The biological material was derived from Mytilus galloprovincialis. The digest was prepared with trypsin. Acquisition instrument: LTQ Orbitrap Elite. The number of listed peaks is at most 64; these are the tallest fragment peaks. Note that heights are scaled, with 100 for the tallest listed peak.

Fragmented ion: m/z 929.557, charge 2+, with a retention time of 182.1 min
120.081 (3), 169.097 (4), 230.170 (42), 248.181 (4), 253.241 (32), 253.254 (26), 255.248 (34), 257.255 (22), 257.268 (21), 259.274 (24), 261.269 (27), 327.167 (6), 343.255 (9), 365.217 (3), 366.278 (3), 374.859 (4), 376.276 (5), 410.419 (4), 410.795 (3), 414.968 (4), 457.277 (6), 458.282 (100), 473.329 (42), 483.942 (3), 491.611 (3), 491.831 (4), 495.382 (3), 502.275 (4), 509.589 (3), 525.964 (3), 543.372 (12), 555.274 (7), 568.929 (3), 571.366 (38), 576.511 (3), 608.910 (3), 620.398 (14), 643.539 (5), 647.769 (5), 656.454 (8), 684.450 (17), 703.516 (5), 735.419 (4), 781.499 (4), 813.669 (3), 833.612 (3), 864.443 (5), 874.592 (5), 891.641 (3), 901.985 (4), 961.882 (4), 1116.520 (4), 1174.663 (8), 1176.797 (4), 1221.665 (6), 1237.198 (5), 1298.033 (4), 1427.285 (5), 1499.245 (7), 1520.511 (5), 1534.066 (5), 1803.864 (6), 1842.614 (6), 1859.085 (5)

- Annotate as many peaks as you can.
  376.28 [y1+ +K(+229.16)]; 473.33 [y2+ +P]; 620.40 [y3+ +F]; 735.42 [y4+ +D]; 1174.66 [y9+]; 343.26 [b1+ +(+229.16)-L]; 458.28 [b2+ +D]; 571.37 [b3+ +L]; 684.45 [b4+ +I]; 781.50 [b5+ +P]; 543.37 [a3+]; 656.45 [a4+]; 327.17 [internal PASA]; 555.27 [internal PASALD]; 120.08 [imm F]; 230.17 [cleaved tag]

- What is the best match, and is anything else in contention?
  1. (+229.16)-LDLIPASALDFPK(+229.16) - 0.99

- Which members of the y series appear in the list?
  y1, y2, y3, y4 and y9.

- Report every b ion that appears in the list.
  b1, b2, b3, b4 and b5.

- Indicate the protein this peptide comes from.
  Methyltransferase type 11 domain-containing protein (MGAL_10B049670, A0A8B6H7Z8), residues 67 to 79.

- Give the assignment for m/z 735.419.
  m/z 735.419 represents y4+, namely the last 4 residues (DFPK), charge 1+.